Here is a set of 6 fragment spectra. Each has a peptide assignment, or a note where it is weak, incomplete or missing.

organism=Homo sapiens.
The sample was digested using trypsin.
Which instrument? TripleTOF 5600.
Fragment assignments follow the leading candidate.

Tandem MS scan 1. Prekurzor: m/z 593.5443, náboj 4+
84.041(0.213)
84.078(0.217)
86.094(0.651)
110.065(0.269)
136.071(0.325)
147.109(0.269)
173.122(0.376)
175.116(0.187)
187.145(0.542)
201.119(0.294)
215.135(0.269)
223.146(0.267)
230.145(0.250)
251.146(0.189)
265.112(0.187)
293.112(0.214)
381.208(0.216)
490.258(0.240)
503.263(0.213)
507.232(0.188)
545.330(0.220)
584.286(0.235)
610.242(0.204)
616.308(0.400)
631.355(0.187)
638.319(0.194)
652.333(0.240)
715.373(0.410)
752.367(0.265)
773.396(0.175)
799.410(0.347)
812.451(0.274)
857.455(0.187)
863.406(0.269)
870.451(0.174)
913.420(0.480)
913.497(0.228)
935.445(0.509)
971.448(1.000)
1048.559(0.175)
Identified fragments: no assignments
Likeliest peptide: no confident match

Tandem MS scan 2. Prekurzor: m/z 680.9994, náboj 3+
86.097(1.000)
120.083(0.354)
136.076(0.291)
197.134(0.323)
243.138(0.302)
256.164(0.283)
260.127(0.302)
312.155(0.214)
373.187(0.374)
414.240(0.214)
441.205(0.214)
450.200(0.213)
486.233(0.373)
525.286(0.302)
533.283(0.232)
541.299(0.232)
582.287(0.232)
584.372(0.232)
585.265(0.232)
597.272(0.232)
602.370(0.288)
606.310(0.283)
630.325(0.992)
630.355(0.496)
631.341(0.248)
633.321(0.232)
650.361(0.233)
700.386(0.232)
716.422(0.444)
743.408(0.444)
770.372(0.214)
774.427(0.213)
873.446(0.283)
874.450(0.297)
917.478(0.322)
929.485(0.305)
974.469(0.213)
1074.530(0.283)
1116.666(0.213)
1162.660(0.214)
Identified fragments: no assignments
Likeliest peptide: unidentified

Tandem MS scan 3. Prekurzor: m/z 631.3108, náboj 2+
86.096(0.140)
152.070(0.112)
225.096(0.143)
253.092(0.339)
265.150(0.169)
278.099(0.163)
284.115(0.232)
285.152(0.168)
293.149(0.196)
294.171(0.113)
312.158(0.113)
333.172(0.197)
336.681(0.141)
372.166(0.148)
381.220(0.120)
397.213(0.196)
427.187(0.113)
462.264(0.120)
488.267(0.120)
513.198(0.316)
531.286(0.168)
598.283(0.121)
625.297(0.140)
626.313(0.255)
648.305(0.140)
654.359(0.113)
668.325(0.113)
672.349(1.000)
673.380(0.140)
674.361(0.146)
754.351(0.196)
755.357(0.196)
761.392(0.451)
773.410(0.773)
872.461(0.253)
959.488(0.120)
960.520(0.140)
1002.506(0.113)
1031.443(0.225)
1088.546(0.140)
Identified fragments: no assignments
Likeliest peptide: no peptide assigned

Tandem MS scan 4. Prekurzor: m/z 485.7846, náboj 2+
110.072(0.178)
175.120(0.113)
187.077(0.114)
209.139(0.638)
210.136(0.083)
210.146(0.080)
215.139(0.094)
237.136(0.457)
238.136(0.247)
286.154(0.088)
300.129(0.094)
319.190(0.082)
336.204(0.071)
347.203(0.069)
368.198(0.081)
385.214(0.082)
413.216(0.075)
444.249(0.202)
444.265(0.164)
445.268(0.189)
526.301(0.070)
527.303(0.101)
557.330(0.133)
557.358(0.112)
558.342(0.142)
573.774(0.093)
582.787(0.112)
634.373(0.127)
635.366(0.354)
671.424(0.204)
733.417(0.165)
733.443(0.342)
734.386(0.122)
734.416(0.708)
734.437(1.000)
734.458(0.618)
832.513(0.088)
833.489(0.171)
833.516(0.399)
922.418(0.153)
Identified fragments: 175.120 [y1 +R] | 634.373 [y5] | 733.443 [y6 +V] | 832.513 [y7 +V] | 237.136 [b2 +HV] | 336.204 [b3 +V] | 286.154 [y2-NH3] | 209.139 [a2] | 110.072 [imm(H)] | 833.516 [y7 13C]
Likeliest peptide: HVVFIAQR isolated at M+1
Probability: 35%
Competing matches: GQNLLRGGR, 15%; GELLQALAR, 10%; something else, 40%

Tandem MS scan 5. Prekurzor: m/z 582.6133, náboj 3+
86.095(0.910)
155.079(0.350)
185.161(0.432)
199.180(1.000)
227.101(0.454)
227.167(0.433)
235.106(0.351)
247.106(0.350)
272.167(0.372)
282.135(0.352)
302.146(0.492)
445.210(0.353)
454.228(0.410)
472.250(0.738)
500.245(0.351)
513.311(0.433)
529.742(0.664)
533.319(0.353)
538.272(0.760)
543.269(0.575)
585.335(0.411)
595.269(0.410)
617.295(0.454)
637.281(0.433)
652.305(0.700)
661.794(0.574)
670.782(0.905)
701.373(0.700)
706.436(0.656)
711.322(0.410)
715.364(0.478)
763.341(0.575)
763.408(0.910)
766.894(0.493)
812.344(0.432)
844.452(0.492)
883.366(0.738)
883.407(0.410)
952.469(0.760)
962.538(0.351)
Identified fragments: no assignments
Likeliest peptide: unassigned

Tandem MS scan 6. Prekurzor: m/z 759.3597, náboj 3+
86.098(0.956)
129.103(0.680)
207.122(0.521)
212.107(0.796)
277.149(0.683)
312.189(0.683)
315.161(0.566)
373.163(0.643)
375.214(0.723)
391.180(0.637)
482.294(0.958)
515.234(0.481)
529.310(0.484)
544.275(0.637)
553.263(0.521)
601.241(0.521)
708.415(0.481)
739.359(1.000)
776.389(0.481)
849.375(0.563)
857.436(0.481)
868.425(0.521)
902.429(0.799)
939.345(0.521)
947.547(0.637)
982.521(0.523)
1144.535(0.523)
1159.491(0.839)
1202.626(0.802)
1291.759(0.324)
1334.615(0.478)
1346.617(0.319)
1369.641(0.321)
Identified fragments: no assignments
Likeliest peptide: not identified